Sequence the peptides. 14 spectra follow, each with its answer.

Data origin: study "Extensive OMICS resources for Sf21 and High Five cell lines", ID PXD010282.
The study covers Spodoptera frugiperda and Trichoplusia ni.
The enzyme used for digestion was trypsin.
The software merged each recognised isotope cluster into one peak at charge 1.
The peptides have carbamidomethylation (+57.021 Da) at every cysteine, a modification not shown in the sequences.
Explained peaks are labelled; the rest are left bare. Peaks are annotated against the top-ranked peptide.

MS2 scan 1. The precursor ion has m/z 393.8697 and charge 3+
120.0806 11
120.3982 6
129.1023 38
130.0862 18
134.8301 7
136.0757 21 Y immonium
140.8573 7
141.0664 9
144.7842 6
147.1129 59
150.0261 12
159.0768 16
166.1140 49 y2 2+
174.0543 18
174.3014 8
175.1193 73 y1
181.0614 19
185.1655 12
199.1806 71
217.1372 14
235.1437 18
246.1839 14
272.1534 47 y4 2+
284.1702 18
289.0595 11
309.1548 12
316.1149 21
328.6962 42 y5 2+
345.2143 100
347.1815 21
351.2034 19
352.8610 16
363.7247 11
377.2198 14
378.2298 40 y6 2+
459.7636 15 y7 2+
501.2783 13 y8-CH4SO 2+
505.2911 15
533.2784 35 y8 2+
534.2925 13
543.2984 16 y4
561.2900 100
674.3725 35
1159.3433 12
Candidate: NM[+15.9949]YVIPDRR, 0.99
Calculated monoisotopic mass: 1178.5866 Da

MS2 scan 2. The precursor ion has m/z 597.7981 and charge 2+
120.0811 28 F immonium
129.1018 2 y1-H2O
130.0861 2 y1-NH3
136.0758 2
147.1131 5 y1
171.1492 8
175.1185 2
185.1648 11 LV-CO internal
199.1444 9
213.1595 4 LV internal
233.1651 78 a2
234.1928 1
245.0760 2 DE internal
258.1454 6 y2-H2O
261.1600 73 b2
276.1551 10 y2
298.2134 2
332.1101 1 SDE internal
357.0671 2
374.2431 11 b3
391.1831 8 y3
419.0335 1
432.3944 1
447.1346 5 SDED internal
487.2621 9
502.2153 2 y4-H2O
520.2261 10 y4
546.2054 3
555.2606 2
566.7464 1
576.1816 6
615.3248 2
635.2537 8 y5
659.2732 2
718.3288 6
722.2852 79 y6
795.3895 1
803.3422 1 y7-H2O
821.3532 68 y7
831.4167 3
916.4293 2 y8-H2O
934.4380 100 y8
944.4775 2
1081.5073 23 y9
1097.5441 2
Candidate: LFLVSDEDEK, 0.99
Calculated monoisotopic mass: 1193.5816 Da

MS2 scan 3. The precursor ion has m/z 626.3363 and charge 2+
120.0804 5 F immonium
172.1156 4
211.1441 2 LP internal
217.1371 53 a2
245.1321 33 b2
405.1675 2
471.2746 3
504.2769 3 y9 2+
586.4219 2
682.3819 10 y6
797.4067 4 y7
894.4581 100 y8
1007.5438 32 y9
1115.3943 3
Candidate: MILPDSFSTLK, 0.90
Calculated monoisotopic mass: 1250.6581 Da

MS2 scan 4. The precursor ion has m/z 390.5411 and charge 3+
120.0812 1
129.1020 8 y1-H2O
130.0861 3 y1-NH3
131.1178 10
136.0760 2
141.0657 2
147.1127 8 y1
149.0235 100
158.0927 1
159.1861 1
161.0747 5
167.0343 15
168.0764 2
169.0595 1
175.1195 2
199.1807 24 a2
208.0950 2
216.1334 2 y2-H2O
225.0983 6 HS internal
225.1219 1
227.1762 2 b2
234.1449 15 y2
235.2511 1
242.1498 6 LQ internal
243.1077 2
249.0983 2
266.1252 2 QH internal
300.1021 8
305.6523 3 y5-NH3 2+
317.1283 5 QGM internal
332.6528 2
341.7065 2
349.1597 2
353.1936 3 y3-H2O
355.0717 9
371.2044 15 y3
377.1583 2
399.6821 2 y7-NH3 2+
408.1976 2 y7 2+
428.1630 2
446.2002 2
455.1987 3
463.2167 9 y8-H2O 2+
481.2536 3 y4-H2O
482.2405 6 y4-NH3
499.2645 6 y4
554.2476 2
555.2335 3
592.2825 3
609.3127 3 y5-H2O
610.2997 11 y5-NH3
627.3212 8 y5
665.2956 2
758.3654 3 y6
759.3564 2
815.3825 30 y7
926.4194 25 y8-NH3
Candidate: ILQGMQQHSK, 0.99
Calculated monoisotopic mass: 1168.6023 Da

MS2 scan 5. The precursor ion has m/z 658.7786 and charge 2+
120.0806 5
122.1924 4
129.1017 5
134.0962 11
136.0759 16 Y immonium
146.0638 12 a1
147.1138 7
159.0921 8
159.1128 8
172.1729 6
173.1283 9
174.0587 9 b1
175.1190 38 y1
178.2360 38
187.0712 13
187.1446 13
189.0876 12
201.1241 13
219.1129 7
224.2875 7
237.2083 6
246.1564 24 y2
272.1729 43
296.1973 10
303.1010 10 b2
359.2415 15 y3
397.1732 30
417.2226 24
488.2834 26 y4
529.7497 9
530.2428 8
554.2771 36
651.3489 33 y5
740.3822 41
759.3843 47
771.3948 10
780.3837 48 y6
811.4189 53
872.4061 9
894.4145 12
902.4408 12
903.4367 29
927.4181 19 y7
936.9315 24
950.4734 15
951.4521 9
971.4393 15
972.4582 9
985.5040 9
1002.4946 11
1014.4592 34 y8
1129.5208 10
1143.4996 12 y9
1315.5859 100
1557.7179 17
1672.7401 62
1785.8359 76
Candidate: [+42.0106]-MESM[+15.9949]EYELAR, 0.99
Calculated monoisotopic mass: 1315.5424 Da

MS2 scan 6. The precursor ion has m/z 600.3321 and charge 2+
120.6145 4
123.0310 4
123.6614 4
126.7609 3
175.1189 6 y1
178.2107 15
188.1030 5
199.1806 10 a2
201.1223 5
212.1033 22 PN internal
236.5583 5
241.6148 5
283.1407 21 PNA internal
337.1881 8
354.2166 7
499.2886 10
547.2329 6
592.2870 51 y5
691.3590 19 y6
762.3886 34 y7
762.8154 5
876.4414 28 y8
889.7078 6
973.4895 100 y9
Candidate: IIPNAVGVCTR, 0.99
Calculated monoisotopic mass: 1198.6492 Da

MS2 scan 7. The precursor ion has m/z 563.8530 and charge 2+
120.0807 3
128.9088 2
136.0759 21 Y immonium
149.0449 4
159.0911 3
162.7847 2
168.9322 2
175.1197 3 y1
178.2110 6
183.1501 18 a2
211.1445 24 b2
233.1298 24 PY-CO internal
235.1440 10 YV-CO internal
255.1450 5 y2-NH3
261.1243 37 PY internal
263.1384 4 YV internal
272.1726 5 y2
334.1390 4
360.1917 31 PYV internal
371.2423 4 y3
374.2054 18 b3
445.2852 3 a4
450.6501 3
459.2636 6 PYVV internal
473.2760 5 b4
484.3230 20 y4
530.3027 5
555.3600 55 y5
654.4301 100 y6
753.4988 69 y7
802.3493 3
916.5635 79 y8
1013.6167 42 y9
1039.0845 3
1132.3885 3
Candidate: LPYVVAIVPR, 0.99
Calculated monoisotopic mass: 1125.6910 Da

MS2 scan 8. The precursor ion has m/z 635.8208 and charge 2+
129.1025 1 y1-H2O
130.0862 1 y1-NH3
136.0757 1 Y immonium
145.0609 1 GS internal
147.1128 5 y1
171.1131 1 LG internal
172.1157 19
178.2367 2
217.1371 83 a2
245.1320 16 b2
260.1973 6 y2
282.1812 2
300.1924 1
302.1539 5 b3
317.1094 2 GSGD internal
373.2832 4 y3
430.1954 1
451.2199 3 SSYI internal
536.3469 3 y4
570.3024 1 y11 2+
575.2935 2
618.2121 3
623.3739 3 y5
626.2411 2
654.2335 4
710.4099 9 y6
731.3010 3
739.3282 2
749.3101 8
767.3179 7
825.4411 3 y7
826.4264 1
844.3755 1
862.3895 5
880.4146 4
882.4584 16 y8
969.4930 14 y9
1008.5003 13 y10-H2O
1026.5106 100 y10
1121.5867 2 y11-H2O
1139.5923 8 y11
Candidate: MLGSGDSSYIIK, 0.99
Calculated monoisotopic mass: 1269.6275 Da

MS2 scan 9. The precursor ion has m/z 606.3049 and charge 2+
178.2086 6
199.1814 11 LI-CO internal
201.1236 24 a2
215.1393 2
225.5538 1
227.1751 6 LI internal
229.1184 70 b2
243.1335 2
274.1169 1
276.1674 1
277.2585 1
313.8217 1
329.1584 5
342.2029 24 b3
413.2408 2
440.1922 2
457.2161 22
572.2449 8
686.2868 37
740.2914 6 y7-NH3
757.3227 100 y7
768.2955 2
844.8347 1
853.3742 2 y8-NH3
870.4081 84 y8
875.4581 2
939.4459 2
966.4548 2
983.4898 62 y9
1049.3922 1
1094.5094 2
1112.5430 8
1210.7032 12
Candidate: LDLISEDGGHR, 0.90
Calculated monoisotopic mass: 1210.5942 Da

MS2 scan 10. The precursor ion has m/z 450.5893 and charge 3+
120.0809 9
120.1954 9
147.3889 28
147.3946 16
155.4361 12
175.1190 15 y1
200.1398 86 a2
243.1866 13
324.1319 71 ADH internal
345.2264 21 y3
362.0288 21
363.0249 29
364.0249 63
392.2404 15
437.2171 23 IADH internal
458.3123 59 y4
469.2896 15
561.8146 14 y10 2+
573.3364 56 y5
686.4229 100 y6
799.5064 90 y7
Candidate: NIADHILDIAVR, 0.99
Calculated monoisotopic mass: 1348.7463 Da

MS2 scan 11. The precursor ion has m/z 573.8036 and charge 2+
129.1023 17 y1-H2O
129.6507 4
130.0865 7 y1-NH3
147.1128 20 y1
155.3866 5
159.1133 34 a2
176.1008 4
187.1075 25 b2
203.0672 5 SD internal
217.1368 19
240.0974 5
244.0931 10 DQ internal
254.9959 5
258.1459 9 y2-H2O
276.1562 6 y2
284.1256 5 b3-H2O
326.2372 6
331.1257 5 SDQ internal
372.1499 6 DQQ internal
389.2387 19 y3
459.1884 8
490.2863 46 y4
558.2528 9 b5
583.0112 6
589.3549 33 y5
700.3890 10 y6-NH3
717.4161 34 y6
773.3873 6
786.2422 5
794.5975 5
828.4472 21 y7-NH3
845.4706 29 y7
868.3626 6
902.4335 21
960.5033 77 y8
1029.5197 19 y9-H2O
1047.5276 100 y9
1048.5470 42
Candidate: VSDQQVTLEK, 0.99
Calculated monoisotopic mass: 1145.5928 Da

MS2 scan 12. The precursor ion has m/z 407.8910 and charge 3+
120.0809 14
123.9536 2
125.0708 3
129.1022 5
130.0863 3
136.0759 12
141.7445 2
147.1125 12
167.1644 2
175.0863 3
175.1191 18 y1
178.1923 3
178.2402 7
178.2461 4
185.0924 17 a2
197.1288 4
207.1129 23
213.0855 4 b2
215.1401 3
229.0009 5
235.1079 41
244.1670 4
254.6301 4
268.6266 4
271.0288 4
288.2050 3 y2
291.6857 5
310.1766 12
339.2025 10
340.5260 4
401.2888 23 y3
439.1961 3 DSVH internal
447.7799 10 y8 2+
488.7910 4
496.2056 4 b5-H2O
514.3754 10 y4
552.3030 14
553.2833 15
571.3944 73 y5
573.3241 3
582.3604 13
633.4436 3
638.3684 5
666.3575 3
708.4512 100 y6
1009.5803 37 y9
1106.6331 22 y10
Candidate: DPDSVHGILLR, 0.99
Calculated monoisotopic mass: 1220.6513 Da

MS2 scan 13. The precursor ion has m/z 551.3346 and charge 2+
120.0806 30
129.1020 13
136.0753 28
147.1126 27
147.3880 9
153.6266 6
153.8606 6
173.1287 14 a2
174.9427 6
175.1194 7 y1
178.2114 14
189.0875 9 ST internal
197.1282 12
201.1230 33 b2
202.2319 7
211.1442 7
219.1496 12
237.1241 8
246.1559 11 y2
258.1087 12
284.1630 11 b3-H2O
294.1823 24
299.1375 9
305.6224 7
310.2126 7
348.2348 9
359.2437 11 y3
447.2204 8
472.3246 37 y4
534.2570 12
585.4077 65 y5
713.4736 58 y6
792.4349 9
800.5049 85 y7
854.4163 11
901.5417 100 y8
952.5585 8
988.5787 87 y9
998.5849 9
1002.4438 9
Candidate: LSTSQLLLAR, 0.99
Calculated monoisotopic mass: 1100.6554 Da

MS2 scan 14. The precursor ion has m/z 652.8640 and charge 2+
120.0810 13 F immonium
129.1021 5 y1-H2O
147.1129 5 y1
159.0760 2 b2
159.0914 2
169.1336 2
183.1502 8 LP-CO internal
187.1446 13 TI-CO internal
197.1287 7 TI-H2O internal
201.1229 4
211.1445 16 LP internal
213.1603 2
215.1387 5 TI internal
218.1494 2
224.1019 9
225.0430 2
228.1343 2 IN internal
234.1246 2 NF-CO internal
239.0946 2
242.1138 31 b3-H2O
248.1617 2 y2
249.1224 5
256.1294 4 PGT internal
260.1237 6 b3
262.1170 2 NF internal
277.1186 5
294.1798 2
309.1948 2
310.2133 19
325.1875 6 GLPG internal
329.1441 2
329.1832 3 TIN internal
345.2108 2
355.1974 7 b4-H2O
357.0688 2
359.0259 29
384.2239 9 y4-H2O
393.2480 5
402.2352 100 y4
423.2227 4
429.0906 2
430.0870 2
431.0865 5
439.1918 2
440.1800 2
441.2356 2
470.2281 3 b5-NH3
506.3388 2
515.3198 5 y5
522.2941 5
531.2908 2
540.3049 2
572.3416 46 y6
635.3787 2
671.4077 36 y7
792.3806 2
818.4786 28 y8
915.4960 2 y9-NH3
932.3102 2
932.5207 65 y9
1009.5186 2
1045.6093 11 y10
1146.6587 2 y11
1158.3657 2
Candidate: ASTINFVGLPGTK, 0.99
Calculated monoisotopic mass: 1303.7136 Da